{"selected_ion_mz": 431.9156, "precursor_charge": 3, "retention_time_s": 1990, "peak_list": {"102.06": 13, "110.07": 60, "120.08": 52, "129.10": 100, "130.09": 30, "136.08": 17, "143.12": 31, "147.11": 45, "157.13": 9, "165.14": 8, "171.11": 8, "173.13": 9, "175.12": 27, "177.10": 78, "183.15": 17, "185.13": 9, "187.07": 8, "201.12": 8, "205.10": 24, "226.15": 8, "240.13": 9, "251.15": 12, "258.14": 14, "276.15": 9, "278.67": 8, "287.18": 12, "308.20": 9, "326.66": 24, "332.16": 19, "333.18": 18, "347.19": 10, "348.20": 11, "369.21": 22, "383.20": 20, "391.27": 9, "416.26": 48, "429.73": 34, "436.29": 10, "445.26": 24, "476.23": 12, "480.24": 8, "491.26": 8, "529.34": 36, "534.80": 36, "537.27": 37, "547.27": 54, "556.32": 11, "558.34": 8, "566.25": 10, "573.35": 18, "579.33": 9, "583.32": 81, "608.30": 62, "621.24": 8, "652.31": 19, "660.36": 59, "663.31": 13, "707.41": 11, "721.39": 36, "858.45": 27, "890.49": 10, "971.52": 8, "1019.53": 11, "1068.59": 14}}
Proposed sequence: KPPIHLAGFGEK - near certain
Molecular formula: C61H96N16O15 | Mass error: +0.7 ppm | Bond coverage: 11 of 11 | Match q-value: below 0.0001 | Protein match: Monooxygenase (RAM_07135, A0A9R0NSQ1) | Protein positions: 177-188 | Taxon: Amycolatopsis mediterranei | Order not fixed by the main ion series: none
Ion assignments:
147.11	y1+
276.15	y2+
333.18	y3+
480.24	y4+
537.27	y5+
608.30	y6+
721.39	y7+
858.45	y8+
429.73	y8++
971.52	y9+
1068.59	y10+
534.80	y10++
583.32	y11++
226.15	b2+
436.29	b4+
573.35	b5+
287.18	b5++
129.10	y1-H2O+
130.09	y1-NH3+
258.14	y2-H2O+
556.32	b5-NH3+
278.67	b5-NH3++
157.13	LA-CO internal
185.13	LA internal
187.07	GE internal
251.15	IH internal
308.20	PPI internal
348.20	PIH internal
445.26	PPIH internal
558.34	PPIHL internal
102.06	immonium E
110.07	immonium H
120.08	immonium F
Apparently also in the isolation window: GFLAEAEK/2 at m/z 432.73, with b2+ 205.10, y3+ 347.19, y4+ 476.23, y5+ 547.27, y6+ 660.36

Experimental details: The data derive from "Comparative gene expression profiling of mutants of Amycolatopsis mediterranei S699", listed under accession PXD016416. Source organism: Amycolatopsis mediterranei S699. The sample: material: cells. The proteins had been digested by trypsin. The experiment used Q Exactive as its mass spectrometer.